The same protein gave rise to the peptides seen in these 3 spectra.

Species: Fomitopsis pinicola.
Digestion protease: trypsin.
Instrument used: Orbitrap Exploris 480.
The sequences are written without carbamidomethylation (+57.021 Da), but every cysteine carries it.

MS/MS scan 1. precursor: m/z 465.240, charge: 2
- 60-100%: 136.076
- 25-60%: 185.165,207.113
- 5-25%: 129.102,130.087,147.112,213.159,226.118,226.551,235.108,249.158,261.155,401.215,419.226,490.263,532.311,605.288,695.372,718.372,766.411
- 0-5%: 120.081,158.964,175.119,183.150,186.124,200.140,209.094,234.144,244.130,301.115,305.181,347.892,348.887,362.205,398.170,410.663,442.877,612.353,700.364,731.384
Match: YAYIGTNK (prob. 99%)
Fragment assignments: 129.10 -> y1-H2O; 130.09 -> y1-NH3; 136.08 -> immonium Y; 147.11 -> y1; 207.11 -> a2; 235.11 -> b2; 244.13 -> y2-NH3; 261.16 -> y2; 362.21 -> y3; 398.17 -> b3; 401.22 -> y4-H2O; 419.23 -> y4; 532.31 -> y5; 695.37 -> y6; 766.41 -> y7

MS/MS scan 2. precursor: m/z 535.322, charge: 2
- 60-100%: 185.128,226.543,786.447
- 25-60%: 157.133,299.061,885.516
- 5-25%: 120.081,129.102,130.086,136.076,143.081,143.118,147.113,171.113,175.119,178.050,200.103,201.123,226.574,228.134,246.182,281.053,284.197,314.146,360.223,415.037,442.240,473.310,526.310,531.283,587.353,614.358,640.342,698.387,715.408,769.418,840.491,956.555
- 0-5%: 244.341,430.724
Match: LAVAQNLNVK (prob. 99%)
Fragment assignments: 129.10 -> y1-H2O; 130.09 -> y1-NH3; 143.12 -> int. AV-CO; 147.11 -> y1; 157.13 -> a2; 171.11 -> int. AV; 185.13 -> b2; 200.10 -> int. AQ; 228.13 -> int. NL; 246.18 -> y2; 284.20 -> b3; 314.15 -> int. AQN; 360.22 -> y3; 473.31 -> y4; 526.31 -> precursor-H2O^2; 587.35 -> y5; 698.39 -> y6-NH3; 715.41 -> y6; 769.42 -> y7-NH3; 786.45 -> y7; 885.52 -> y8; 956.56 -> y9

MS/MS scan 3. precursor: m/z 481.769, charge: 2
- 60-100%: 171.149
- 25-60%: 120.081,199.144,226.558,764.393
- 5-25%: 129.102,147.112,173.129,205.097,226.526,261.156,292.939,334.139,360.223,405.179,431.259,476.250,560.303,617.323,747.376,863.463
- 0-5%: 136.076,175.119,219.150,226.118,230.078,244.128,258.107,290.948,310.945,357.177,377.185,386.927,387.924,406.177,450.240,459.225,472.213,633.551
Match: VVFGEAVNK (prob. 99%)
Fragment assignments: 120.08 -> immonium F; 129.10 -> y1-H2O; 147.11 -> y1; 171.15 -> a2; 199.14 -> b2; 205.10 -> int. FG; 244.13 -> y2-NH3; 258.11 -> int. GEA; 261.16 -> y2; 334.14 -> int. FGE; 357.18 -> int. GEAV; 360.22 -> y3; 405.18 -> int. FGEA; 431.26 -> y4; 560.30 -> y5; 617.32 -> y6; 764.39 -> y7; 863.46 -> y8

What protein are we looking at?
Transketolase-like pyrimidine-binding domain-containing protein (FOMPIDRAFT_1155393, S8G5V1, Fomitopsis schrenkii).

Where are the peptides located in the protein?
LAVAQNLNVK (184-193), VVFGEAVNK (324-332), YAYIGTNK (603-610).

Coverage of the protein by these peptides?
4%, that is 27 of 639 residues.